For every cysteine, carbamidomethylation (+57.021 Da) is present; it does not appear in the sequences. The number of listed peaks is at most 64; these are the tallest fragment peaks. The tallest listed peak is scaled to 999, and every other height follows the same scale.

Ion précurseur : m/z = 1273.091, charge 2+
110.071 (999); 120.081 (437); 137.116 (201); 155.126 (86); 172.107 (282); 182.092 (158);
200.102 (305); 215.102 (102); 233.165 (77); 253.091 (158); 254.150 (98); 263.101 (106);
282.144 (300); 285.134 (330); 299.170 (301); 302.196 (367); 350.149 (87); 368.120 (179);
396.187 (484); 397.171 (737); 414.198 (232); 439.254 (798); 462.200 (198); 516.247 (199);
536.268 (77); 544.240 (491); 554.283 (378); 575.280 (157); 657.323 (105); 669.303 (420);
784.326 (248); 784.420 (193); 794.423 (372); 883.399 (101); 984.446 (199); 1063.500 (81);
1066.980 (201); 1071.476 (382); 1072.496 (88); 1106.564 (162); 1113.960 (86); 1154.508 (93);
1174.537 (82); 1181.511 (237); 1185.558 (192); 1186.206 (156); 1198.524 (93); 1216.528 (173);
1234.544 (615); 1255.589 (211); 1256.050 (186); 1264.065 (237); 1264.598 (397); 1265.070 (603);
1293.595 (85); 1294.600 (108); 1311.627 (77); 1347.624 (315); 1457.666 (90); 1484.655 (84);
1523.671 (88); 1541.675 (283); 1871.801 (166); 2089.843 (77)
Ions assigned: y1+ at 155.126; y2+ at 302.196; y3+ at 439.254; y4+ at 554.283; y5+ at 669.303; y6+ at 784.326; y7+ at 883.399; y8+ at 984.446; y9+ at 1071.476; y10+ at 1234.544; y11+ at 1347.624; y16+ at 1871.801; b2+ at 200.102; b3+ at 299.170; b4+ at 414.198; b12+ at 1311.627; y1-H2O+ at 137.116; y4-H2O+ at 536.268; y10-H2O+ at 1216.528; y13-H2O+ at 1523.671; b2-H2O+ at 182.092; b3-NH3+ at 282.144; b4-H2O+ at 396.187; b4-NH3+ at 397.171; b5-NH3+ at 544.240; b6-NH3+ at 657.323; b11-NH3+ at 1181.511; b12-NH3+ at 1294.600; b13-NH3+ at 1457.666; a2+ at 172.107; parent-H2O++ at 1264.065; int(VD) at 215.102; int(DH) at 253.091; int(DF) at 263.101; int(HF) at 285.134; int(DDH) at 368.120; imm(H) at 110.071; imm(F) at 120.081
Possible peptides: {"QAVDFLSNEGHIYSTVDDDHFK(+8.01)": 0.99}
Modified residues: a heavy SILAC label on K22 | Monoisotopic mass: 2544.1648 Da | Intensity explained: 71% | Bonds covered: 15 of 21 | Observed mass: 2544.167 Da

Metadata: The sample was obtained from Homo sapiens. Experimental condition: strain: HEK293T; material: nuclear extract pull-down; extract: mononucleosome pull-down, in-gel digest; bait: H2AK119ub1 mononucleosome and unmodified H2A mononucleosome mixed. Proteolytic enzyme: trypsin. The peptide ions were fragmented by HCD; the mass spectrometer was Q Exactive.